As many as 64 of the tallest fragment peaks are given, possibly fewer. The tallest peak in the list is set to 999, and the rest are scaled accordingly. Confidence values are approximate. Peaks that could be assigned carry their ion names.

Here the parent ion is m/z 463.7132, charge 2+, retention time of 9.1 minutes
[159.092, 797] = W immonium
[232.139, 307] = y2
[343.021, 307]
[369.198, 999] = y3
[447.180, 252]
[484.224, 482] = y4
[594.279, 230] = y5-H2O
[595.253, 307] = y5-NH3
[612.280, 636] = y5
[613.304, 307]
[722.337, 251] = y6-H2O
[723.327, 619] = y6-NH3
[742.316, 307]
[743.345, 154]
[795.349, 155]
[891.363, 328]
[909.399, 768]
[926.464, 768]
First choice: WQQDHGR (confident, 99%)
Mods: none
Mass error: -3.9 ppm
Neutral mass: 925.412 Da

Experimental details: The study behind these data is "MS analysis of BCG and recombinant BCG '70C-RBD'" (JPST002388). Sauton medium cultures; culture filtrate and cell lysate separated by SDS-PAGE; 40 and 60 kDa bands excised, reduced, alkylated, in-gel trypsin digestion; nanoLC on TripleTOF 5600+ in data-dependent mode. Cleaved with trypsin. These spectra were measured on TripleTOF 5600.